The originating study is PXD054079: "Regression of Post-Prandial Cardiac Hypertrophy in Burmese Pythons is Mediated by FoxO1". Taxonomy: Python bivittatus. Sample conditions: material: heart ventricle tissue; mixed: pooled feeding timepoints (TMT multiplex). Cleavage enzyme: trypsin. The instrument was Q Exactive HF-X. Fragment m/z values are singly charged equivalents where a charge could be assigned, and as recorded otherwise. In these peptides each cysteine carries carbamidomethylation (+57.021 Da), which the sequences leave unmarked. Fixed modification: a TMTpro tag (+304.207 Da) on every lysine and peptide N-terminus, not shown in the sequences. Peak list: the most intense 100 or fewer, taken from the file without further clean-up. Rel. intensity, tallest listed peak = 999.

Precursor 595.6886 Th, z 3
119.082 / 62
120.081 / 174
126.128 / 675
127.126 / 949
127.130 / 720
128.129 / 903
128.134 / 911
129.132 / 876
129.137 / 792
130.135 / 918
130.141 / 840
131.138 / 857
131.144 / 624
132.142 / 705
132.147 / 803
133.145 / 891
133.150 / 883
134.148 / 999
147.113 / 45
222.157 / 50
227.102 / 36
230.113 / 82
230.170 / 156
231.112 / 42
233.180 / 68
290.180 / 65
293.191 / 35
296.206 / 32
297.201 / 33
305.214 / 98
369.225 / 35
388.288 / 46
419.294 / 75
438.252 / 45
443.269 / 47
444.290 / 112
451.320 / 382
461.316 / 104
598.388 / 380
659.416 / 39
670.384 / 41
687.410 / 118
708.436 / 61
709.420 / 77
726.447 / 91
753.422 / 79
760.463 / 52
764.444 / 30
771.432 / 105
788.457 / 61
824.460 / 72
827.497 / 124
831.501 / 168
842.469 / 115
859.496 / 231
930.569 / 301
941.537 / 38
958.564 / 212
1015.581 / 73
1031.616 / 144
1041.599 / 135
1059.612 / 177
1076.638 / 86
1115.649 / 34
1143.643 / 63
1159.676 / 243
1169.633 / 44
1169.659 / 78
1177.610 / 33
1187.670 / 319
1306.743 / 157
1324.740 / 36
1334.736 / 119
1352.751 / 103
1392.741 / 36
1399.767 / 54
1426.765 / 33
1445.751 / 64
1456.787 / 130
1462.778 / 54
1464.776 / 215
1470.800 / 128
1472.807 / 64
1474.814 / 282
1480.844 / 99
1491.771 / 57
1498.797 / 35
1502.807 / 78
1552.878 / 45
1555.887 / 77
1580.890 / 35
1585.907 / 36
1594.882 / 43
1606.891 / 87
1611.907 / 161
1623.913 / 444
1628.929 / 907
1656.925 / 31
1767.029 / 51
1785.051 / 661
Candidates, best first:
#1 RPETAVTQFK, 0.99
Modified residues: only the fixed ones
Chemical formula: C68[13C]14H135N17[15N]4O22
Matched intensity: 79%
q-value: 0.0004
Taxon: Python bivittatus
Observed mass: 1784.044 Da
Stretches of unproven order: P2-E3
Peak annotations: 120.081 = Imm-F, 126.128 = tag reporter, 127.126 = tag reporter, 127.130 = tag reporter, 128.129 = tag reporter, 128.134 = tag reporter, 129.132 = tag reporter, 129.137 = tag reporter, 130.135 = tag reporter, 130.141 = tag reporter, 131.138 = tag reporter, 131.144 = tag reporter, 132.142 = tag reporter, 132.147 = tag reporter, 133.145 = tag reporter, 133.150 = tag reporter, 134.148 = tag reporter, 305.214 = tag ion, 451.320 = y1, 461.316 = b1, 598.388 = y2, 659.416 = a3, 670.384 = b3-NH3, 687.410 = b3, 708.436 = y3-H2O, 709.420 = y3-NH3, 726.447 = y3, 760.463 = a4, 771.432 = b4-NH3, 788.457 = b4, 827.497 = y4, 831.501 = a5, 842.469 = b5-NH3, 859.496 = b5, 930.569 = a6, 941.537 = b6-NH3, 958.564 = b6, 1031.616 = a7, 1041.599 = b7-H2O, 1059.612 = b7, 1159.676 = a8, 1169.659 = b8-H2O, 1187.670 = b8, 1306.743 = y9-H2O, 1324.740 = y9, 1334.736 = b9, 1785.051 = p